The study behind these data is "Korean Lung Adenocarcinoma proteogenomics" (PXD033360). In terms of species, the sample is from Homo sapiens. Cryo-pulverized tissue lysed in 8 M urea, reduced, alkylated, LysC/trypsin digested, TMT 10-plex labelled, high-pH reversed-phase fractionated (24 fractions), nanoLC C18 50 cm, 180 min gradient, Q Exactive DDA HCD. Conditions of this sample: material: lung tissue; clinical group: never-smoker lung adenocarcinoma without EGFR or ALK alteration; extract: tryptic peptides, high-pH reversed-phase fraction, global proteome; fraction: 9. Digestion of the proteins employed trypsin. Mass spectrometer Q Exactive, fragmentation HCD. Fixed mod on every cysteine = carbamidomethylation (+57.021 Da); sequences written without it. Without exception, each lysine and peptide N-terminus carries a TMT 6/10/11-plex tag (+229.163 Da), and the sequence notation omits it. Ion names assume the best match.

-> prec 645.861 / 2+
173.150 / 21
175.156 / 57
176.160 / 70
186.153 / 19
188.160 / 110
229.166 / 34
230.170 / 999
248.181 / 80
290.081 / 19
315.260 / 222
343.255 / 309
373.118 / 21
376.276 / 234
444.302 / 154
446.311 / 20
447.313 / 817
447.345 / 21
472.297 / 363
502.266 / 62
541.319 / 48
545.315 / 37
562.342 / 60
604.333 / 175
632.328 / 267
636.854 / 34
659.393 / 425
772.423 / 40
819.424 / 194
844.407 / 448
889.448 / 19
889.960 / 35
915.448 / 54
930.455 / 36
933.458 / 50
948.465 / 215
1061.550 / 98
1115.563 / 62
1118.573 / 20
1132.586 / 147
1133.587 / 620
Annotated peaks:
y1 +K: 376.276
y2 +A: 447.313
y3 +D: 562.342
y4 +P: 659.393
y5 +C: 819.424
y6 +E: 948.465
b1 +L: 343.255
b2 +E: 472.297
b3 +C: 632.328
b5 +PD: 844.407
b6 +A: 915.448
y3-NH3: 545.315
y6-H2O: 930.455
a1: 315.260
a2: 444.302
a3: 604.333
parent-H2O++: 636.854
EC internal: 290.081
CPD internal: 373.118
tag ion: 230.170
ID: LECPDAK, 99%
Elemental formula: C50[13C]8H97N11[15N]2O17S
Calculated mass: 1289.7055 Da
Matched intensity: 76%
Cleavages seen: 6 of 6
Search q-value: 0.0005
Protein: Neuroblast differentiation-associated protein AHNAK (AHNAK, Q09666)
Organism: Homo sapiens
Precursor neutral mass: 1289.707 Da
Peptide ends: one end was not made by the enzyme
Residues whose order the peaks leave open: none